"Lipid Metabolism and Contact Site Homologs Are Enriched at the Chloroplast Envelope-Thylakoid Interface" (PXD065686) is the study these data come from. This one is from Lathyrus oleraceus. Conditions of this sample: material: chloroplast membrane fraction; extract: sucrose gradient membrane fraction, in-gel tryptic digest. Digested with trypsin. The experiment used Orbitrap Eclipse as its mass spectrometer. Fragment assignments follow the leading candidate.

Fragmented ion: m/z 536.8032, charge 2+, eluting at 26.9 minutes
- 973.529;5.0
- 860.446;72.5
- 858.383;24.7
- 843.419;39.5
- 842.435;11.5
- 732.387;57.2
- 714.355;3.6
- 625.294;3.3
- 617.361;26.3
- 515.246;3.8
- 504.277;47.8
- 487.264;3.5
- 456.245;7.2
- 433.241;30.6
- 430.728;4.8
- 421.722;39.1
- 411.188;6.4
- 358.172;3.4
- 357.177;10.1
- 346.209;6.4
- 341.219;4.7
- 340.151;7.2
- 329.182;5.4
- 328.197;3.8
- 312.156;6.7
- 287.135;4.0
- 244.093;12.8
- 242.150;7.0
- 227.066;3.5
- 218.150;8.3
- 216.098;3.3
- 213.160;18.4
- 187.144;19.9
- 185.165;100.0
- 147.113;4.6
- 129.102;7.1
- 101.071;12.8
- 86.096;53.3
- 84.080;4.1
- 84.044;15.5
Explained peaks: 84.044 immonium Q-NH3, 84.080 immonium K-NH3, 86.096 immonium L/I, 101.071 immonium Q, 129.102 y1-H2O, 147.113 y1, 185.165 a2, 213.160 b2, 216.098 SQ internal, 218.150 y2, 242.150 IQ internal, 244.093 QD internal, 287.135 ASQ internal, 328.197 y3-H2O, 329.182 y3-NH3, 341.219 b3, 346.209 y3, 357.177 IQD internal, 358.172 ASQA internal, 421.722 y8-H2O++, 430.728 y8++, 433.241 y4, 456.245 b4, 487.264 y9++, 504.277 y5, 617.361 y6, 732.387 y7, 842.435 y8-H2O, 843.419 y8-NH3, 860.446 y8, 973.529 y9
Putative peptide: VIQDIASQAK
Confidence: confident
Alternative assignments: none
Mods: none
Elemental formula: C46H81N13O16
Intensity explained: 89%
Bonds covered: 9 of 9
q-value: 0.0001
Protein match: ATP synthase subunit O, mitochondrial (KIW84_055786, A0A9D5AKD5)
Protein's organism: Pisum sativum
Measured neutral mass: 1071.592 Da